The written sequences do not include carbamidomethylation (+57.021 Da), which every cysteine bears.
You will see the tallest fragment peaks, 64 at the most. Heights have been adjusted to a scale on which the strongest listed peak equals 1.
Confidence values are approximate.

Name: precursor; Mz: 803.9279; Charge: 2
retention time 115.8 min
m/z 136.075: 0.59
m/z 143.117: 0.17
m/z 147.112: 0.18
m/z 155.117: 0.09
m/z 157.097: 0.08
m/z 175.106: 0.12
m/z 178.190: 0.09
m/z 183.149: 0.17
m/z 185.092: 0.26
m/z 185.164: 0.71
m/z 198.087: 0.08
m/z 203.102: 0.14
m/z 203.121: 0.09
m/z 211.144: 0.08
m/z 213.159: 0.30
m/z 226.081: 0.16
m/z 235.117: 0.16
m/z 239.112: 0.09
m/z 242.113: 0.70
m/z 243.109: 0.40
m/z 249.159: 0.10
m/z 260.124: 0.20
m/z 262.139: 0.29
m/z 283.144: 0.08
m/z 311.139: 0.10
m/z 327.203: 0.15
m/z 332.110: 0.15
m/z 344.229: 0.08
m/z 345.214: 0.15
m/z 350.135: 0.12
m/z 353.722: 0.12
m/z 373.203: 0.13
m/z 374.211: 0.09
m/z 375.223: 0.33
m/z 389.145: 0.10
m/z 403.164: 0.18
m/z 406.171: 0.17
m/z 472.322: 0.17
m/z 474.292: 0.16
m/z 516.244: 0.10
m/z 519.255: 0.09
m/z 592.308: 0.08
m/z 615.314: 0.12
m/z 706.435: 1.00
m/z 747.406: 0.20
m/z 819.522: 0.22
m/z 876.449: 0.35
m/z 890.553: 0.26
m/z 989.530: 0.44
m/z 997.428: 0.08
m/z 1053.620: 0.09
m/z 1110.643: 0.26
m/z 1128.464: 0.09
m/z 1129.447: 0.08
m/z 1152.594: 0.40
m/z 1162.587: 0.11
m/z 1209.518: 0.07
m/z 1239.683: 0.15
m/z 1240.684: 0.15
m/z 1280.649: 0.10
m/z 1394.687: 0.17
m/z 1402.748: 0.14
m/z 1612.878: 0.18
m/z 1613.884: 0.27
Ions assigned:
136.075	imm. Y
147.112	y(1)
185.164	a(2)
213.159	b(2)
262.139	y(2)
327.203	b(3)
374.211	y(6)^2
375.223	y(3)
403.164	internal LEC
406.171	internal NQY
474.292	y(4)
516.244	internal LECL
519.255	internal NQYL
747.406	y(6)
876.449	y(7)
989.530	y(8)
1152.594	y(9)
1280.649	y(10)
1394.687	y(11)
Assignment: LVNQYLECLVLDK 99%
Modified residues: only the fixed ones
Formula: C72H119N17O22S
Calculated mass: 1605.8436 Da
Error: -1.5 ppm
Bonds covered: 10 of 12
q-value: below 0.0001
Species: Homo sapiens
Precursor neutral mass: 1605.841 Da
Order taken from the database: L1-V2, C8-L9

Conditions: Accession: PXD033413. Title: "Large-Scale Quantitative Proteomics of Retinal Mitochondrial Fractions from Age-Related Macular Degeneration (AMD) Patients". The sample comes from Homo sapiens. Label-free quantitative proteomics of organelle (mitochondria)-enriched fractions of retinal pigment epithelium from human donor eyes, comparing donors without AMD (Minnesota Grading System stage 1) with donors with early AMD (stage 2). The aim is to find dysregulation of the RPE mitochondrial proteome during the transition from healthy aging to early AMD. The sample: material: retinal pigment epithelium, organelle-enriched fraction; clinical group: early AMD (Minnesota Grading System stage 2). enzyme=trypsin. Spectra were acquired on Orbitrap Fusion Lumos.